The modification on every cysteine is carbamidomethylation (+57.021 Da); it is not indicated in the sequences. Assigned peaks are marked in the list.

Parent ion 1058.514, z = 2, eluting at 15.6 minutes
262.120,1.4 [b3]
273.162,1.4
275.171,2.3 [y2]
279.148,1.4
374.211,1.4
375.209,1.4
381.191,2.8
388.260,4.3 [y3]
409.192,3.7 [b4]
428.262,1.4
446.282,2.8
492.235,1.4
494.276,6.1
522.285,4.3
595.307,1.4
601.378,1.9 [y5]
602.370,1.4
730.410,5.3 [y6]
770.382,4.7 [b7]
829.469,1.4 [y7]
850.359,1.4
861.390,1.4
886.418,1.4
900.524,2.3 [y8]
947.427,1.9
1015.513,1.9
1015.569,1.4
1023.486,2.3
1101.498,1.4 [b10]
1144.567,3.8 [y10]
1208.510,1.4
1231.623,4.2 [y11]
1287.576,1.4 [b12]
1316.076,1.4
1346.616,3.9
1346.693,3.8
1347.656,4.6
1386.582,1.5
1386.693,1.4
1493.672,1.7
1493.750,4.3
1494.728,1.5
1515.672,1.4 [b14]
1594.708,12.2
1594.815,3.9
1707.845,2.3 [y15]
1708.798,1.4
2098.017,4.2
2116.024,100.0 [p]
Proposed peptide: GFGFITFDSEDAVENVIQK
Posterior probability: 99%
Next best: none in contention
Mods: none
Formula: C96H142N22O32
Calculated mass: 2115.0161 Da
Cleavages seen: 12 of 18
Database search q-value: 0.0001

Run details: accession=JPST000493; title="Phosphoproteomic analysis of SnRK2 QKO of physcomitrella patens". The study looks for phosphoproteins that act downstream of SnRK2 protein kinases in abscisic acid (ABA) signalling in the moss Physcomitrella patens. Phosphoproteomes of a SnRK2 quadruple knockout mutant were measured by label-free LC-MS/MS, presumably alongside wild type. Digestion was done with trypsin. Acquisition was done on TripleTOF 5600.